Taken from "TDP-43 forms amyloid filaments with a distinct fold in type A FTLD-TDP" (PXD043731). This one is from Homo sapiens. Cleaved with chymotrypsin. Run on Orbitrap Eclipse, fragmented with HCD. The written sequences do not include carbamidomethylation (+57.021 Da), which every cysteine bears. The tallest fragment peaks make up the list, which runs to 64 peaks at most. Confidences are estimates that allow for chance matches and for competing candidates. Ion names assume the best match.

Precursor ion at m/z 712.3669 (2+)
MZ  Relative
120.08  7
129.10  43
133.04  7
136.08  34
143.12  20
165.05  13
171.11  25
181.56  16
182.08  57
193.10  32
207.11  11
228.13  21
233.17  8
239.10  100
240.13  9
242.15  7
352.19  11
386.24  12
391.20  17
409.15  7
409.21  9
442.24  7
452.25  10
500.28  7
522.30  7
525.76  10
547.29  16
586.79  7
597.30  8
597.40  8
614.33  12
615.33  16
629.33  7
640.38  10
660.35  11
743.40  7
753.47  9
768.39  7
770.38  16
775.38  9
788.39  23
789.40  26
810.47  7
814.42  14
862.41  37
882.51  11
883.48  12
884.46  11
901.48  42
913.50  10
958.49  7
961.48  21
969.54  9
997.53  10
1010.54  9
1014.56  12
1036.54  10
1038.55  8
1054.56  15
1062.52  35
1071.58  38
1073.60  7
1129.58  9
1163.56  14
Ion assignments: y1 +Y (182.08); b6 (640.38); b7 +I (753.47); b8 +E (882.51); b9 +S (969.54); b10 +C (1129.58); b2-17 (240.13); imm(C(cam)) (133.04); imm(Y) (136.08)
Best hit: KQVINGIESCLY (confidence 90%)
PTMs: only the fixed ones | Molecular formula: C62H102N16O20S | Calculated mass: 1422.7177 Da | Precursor error: +1.1 ppm | Share of listed intensity explained: 15% | Bond coverage: 6 of 11 | Protein: Endonuclease domain-containing 1 protein (ENDOD1, O94919) | Protein positions: 366-377 | Specificity: one end was not made by the enzyme | Order taken from the database: K1-G6